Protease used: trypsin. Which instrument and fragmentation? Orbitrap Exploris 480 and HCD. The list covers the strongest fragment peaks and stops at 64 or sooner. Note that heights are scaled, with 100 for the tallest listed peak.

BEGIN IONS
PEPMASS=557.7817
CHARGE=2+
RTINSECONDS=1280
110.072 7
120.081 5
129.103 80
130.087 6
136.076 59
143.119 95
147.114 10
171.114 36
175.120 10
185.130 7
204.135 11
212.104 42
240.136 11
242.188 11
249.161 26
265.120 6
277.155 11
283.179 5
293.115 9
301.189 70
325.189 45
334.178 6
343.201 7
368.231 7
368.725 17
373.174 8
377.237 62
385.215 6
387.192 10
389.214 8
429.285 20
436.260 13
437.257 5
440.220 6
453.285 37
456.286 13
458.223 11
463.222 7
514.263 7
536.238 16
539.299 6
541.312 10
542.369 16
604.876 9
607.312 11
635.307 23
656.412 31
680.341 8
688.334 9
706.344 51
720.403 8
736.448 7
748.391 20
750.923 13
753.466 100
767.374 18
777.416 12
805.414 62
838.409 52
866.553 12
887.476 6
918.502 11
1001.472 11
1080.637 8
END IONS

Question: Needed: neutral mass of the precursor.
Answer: Subtract 1.00728 from the m/z and multiply the result by 2: 1113.549 Da.

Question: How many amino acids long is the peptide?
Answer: 9 amino acid residues.

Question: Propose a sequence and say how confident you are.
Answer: LYASFQTER (0.99)

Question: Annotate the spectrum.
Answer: y1 at 175.120, y5 at 680.341, y6 at 767.374, y7 at 838.409, y8 at 1001.472, b2 at 277.155, a2 at 249.161, imm(F) at 120.081, imm(Y) at 136.076
Likely co-fragmented peptide: AVYEKDVLPNLKPGK, 3+, precursor 557.66. Ions: y1 at 147.114, b2 at 171.114, y2 at 204.135, y3 at 301.189, b3 at 334.178, y4 at 429.285, b4 at 463.222, y5 at 542.369, y6 at 656.412, b6 at 706.344, y7 at 753.466, b7 at 805.414, y8 at 866.553, b8 at 918.502